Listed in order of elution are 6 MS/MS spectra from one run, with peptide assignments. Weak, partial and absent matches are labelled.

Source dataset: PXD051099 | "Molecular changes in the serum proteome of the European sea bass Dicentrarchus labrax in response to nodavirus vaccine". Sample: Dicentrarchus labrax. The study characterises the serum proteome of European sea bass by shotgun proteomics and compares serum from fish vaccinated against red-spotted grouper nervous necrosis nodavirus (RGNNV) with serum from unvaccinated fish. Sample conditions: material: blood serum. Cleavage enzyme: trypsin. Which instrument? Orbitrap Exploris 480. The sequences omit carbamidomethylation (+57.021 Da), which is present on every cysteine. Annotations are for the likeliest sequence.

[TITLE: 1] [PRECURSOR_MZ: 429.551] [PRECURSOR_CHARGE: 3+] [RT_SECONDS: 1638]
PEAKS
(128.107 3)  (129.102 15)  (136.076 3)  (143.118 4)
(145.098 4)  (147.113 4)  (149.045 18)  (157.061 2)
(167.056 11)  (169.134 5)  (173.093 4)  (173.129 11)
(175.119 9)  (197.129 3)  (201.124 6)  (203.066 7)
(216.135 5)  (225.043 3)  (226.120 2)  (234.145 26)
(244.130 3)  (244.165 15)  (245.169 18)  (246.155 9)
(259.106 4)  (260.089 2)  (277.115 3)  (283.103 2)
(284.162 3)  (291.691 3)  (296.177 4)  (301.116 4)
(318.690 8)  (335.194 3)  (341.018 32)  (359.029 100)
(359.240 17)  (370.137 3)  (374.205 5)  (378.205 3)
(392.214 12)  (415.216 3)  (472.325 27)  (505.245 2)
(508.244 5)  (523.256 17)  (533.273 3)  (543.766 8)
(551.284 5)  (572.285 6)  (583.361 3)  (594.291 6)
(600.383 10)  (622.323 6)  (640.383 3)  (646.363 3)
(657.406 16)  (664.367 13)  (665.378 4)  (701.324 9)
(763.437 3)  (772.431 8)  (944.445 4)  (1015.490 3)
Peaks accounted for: 136.076 (immonium Y); 173.129 (a2); 175.119 (y1); 201.124 (b2); 244.165 (a3); 415.216 (y6^2); 508.244 (y8^2); 543.766 (y9^2); 572.285 (y4); 594.291 (y10^2); 701.324 (y5); 944.445 (y7); 1015.490 (y8)
Peptide: VTAAN(deam)KEFSYR - 98%
Elemental formula: C57H87N15O19; Calculated mass: 1285.6303 Da; Bonds covered: 8 of 10

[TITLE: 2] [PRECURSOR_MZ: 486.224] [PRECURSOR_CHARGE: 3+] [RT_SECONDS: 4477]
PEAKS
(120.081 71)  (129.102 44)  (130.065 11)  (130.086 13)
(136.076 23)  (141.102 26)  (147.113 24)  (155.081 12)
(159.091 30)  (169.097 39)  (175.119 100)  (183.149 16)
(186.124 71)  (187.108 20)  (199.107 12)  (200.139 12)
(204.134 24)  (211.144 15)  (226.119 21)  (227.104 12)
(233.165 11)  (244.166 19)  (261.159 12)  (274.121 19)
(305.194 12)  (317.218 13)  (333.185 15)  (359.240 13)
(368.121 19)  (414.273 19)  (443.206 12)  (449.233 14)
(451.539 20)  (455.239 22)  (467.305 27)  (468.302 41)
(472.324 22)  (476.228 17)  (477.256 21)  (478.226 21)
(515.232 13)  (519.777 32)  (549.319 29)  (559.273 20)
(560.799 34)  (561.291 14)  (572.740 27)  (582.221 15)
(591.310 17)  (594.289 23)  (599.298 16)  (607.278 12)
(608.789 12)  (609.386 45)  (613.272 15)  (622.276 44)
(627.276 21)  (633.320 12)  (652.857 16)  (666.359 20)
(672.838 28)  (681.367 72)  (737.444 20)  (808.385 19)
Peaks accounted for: 175.119 (y1); 186.124 (a2); 478.226 (y4); 515.232 (y9^2); 572.740 (y10^2); 591.310 (y5); 613.272 (y11-H2O^2); 622.276 (y11^2)
Peptide: NVVDEISALSSER plus a calcium ion in place of two protons (+37.947 Da), site not determined - 90%

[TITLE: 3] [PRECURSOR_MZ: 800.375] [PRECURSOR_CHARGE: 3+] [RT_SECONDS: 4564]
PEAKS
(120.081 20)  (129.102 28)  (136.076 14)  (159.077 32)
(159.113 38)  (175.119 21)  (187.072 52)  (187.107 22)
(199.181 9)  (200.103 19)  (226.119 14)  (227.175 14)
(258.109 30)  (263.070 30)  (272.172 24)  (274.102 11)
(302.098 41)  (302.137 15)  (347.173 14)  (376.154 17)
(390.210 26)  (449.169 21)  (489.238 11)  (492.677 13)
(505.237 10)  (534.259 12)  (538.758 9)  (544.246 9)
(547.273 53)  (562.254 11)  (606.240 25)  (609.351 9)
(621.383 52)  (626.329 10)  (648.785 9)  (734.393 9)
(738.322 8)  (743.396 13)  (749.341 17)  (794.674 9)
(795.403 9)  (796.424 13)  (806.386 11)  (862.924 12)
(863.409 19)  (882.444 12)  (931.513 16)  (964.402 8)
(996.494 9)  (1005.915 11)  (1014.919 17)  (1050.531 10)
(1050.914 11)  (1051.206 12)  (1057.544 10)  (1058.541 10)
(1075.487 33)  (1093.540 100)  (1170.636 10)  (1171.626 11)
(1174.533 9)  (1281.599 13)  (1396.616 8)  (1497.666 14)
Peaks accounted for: 120.081 (immonium F); 129.102 (y1-H2O); 159.077 (a2); 187.072 (b2); 274.102 (a3); 302.098 (b3); 390.210 (y7-NH3^2); 626.329 (y5); 796.424 (y7); 1057.544 (y9); 1058.541 (y9 M+1); 1170.636 (y10)
Peptide: DADVNDEGVQN(deam)ALNFAVVEHNK - 30% / DADVN(deam)DEGVQNALNFAVVEHNK - 25% / DADVNDEGVQ(deam)NALNFAVVEHNK - 25% / something else - 20%
The fragments leave the site open.

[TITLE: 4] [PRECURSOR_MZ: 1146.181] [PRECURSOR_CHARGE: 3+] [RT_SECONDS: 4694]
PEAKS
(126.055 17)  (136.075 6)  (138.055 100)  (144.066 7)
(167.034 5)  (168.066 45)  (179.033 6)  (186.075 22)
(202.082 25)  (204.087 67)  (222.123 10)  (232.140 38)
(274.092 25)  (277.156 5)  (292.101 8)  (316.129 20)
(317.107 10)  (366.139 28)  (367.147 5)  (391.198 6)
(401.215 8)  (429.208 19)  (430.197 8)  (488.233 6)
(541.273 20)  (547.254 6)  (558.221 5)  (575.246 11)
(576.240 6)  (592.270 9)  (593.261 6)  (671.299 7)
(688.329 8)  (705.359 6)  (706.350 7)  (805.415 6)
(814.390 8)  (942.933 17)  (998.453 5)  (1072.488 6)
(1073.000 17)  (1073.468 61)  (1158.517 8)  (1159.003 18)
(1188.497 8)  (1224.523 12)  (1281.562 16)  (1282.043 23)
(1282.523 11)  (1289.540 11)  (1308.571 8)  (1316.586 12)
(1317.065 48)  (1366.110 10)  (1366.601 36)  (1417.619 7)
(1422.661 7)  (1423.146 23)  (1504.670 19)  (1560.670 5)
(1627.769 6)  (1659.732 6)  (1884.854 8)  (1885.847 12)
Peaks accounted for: 136.075 (immonium Y); 202.082 (b2); 232.140 (y2); 277.156 (int(LY)); 316.129 (b3); 391.198 (int(NLY)); 401.215 (a4); 429.208 (b4); 541.273 (y5); 575.246 (b5-NH3); 592.270 (b5); 688.329 (b6-NH3); 705.359 (b6); 814.390 (y15^2); 942.933 (y17^2); 998.453 (y18-H2O^2); 1073.468 (y10); 1159.003 (y21^2); 1188.497 (y11); 1224.523 (y22^2); 1289.540 (y12); 1316.586 (b24-NH3^2); 1317.065 (y24^2); 1366.601 (y25^2); 1417.619 (y13); 1423.146 (y26^2); 1504.670 (y27^2); 1627.769 (y15); 1884.854 (y17); 1885.847 (y17 M+1)
Peptide: SNNLYLVANMGDMQ(deam)PCPLKTDPTSSCPPDGR - 60% / SNNLYLVAN(deam)MGDMQPCPLKTDPTSSCPPDGR - 20% / something else - 20%
The fragments leave the site open.

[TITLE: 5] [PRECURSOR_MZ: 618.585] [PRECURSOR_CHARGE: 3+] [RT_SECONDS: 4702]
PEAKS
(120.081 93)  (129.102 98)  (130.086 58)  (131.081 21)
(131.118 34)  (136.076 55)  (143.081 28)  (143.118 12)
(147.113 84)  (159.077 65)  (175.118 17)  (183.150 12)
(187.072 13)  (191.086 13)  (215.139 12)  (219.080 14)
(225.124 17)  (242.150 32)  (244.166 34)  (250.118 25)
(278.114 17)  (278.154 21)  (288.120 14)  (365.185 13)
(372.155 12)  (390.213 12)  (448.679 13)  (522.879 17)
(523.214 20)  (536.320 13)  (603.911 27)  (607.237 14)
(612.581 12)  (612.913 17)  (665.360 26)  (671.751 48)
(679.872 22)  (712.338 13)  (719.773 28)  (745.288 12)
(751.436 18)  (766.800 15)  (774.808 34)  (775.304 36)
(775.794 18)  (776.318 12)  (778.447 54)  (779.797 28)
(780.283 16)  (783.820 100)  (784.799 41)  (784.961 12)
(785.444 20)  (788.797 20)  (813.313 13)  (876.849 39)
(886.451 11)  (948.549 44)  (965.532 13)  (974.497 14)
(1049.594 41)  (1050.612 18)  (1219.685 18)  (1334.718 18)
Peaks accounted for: 120.081 (immonium F); 129.102 (y1-H2O); 130.086 (y1-NH3); 131.081 (a2); 147.113 (y1); 159.077 (b2); 278.154 (y2); 288.120 (b3); 365.185 (y3); 522.879 (y13^3); 523.214 (y13^3 M+1); 612.581 (parent-H2O^3); 612.913 (parent-NH3^3); 712.338 (y6); 774.808 (y13-H2O^2); 775.304 (y13-NH3^2); 783.820 (y13^2); 876.849 (y15^2)
Peptide: TGEPMLQESMAEFSMK with a calcium ion in place of two protons (+37.947 Da) (unlocalised) - 40% / something else - 60%

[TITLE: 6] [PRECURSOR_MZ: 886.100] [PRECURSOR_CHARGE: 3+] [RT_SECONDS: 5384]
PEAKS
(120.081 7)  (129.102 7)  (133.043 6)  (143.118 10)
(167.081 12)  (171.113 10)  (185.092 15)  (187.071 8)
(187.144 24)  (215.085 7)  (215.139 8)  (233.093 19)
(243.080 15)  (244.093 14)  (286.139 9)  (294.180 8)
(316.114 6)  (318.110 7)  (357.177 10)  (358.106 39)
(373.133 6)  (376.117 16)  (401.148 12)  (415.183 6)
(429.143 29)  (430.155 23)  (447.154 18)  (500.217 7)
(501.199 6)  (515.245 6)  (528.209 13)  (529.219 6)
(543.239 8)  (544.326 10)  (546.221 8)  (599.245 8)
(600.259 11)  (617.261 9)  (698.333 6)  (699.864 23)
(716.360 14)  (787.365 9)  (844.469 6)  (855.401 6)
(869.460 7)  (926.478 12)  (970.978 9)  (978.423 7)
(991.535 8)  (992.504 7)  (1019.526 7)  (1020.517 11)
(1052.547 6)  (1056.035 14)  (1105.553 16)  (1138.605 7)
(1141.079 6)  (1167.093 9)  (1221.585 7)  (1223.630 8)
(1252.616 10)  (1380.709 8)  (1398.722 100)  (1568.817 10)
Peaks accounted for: 120.081 (immonium F); 129.102 (y1-H2O); 143.118 (int(AV-CO)); 171.113 (int(AV)); 187.071 (int(DA)); 233.093 (a2); 243.080 (b2-H2O); 244.093 (int(NE)); 286.139 (int(DAV)); 294.180 (y2); 316.114 (int(EEG)); 318.110 (int(MDA)); 357.177 (int(DAVA)); 358.106 (b3-H2O); 373.133 (int(NEE)); 376.117 (b3); 429.143 (b4-H2O); 430.155 (int(NEEG)); 447.154 (b4); 528.209 (b5-H2O); 544.326 (y4); 546.221 (b5); 599.245 (b6-H2O); 617.261 (b6); 699.864 (y11^2); 844.469 (y7); 991.535 (y8); 1020.517 (y17^2); 1056.035 (y18^2); 1138.605 (y9); 1141.079 (y20^2); 1380.709 (y11-H2O); 1398.722 (y11); 1568.817 (y13)
Peptide: EMDAVAVNEEGIPYFFKGDHLFK - 99%
Elemental formula: C123H178N28O36S; Calculated mass: 2655.2679 Da; Bonds covered: 11 of 22